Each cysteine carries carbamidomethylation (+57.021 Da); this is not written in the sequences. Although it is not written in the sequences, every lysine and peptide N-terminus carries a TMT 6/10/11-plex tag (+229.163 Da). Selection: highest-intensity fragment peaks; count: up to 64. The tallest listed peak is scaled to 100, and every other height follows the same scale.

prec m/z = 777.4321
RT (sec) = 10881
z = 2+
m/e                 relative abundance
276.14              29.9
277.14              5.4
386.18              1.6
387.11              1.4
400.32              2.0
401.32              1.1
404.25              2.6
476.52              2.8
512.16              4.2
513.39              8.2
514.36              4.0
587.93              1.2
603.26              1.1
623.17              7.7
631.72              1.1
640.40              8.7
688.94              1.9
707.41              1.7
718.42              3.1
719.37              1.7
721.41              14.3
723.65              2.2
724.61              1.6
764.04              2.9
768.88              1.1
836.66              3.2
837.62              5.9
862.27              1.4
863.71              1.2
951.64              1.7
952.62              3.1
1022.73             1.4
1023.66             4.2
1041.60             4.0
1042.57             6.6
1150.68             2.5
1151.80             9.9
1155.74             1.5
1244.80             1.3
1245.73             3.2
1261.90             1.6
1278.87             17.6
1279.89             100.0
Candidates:
  AVLPLLDAQQPC	0.99
Modified residues: only the fixed ones
Formula: C66[13C]4H117N16[15N]O20S
Error: +0.7 ppm
Intensity explained: 30%
Protein: Twinfilin-2 (TWF2, Q6IBS0)
Organism: Homo sapiens
Order not shown by the fragments: A1-V2, P4-L5, P11-C12
What each peak is: 276.14 y2, 404.25 y3, 718.42 y6, 1041.60 y9, 400.32 b2, 513.39 b3, 723.65 b5, 836.66 b6, 951.64 b7, 1022.73 b8, 1150.68 b9, 1278.87 b10, 1023.66 y9-H2O, 719.37 y6+i

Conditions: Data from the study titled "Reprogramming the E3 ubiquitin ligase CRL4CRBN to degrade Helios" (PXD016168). The sample was obtained from Homo sapiens. The sample: run type: fraction series; strain: Jurkat; material: cells; health: T-cell acute lymphoblastic leukemia cell line; time: 4 hours; tmt channels: vehicle (DMSO) x3, ALV1 1 µM, ALV2 1 µM; fraction: 11. The peptides result from digestion with trypsin. The fragmentation method was CID, and the measurements were made on Orbitrap Fusion Lumos. Fragments were measured at unit resolution, so match them within 0.5 m/z.